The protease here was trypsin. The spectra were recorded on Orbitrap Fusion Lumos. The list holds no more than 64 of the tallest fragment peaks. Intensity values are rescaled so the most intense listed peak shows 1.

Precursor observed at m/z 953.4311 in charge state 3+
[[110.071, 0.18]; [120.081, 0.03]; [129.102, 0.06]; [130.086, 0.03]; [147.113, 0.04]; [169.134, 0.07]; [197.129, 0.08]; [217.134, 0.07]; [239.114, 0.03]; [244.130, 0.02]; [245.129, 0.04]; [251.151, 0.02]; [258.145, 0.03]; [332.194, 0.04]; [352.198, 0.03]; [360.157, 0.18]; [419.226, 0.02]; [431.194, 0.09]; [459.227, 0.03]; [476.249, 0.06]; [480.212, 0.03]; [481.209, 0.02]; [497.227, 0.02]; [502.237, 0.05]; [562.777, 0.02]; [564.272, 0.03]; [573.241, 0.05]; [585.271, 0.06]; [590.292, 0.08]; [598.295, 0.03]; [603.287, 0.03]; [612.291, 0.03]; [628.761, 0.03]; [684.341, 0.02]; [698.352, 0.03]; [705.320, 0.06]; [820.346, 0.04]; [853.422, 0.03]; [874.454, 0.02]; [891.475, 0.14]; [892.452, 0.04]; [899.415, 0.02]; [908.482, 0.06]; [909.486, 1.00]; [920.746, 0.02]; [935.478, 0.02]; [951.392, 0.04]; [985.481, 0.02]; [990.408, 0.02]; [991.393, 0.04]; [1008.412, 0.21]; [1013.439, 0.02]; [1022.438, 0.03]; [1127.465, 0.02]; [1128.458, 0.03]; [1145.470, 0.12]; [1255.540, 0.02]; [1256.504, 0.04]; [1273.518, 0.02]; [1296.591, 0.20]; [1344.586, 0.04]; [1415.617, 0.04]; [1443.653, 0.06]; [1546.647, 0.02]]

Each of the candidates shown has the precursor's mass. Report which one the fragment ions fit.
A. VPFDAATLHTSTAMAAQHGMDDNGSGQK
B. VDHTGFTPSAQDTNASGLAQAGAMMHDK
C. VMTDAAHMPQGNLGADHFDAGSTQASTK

A, namely VPFDAATLHTSTAMAAQHGMDDNGSGQK. How many b and y ions match? 17 for A, 1 for B and 1 for C.

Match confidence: firm
What each peak is: 110.07 Imm-H, 120.08 Imm-F, 129.10 y1-H2O, 130.09 y1-NH3, 147.11 y1, 169.13 a2, 197.13 b2, 244.13 internal-AAT, 258.15 y2-NH3, 332.19 y3, 352.20 internal-TLH, 360.16 internal-PFD, 419.23 y4, 431.19 internal-PFDA, 459.23 b4, 476.25 y5, 573.24 y11^2, 590.29 y6, 628.76 y12-NH3^2, 684.34 b7-H2O, 705.32 y7, 820.35 y8, 951.39 y9, 990.41 y10-H2O, 991.39 y10-NH3, 1008.41 y10, 1013.44 y20-H2O^2, 1022.44 y20^2, 1127.47 y11-H2O, 1145.47 y11, 1255.54 b25-NH3^2, 1256.50 y12-NH3, 1273.52 y12, 1415.62 y14, 1546.65 y15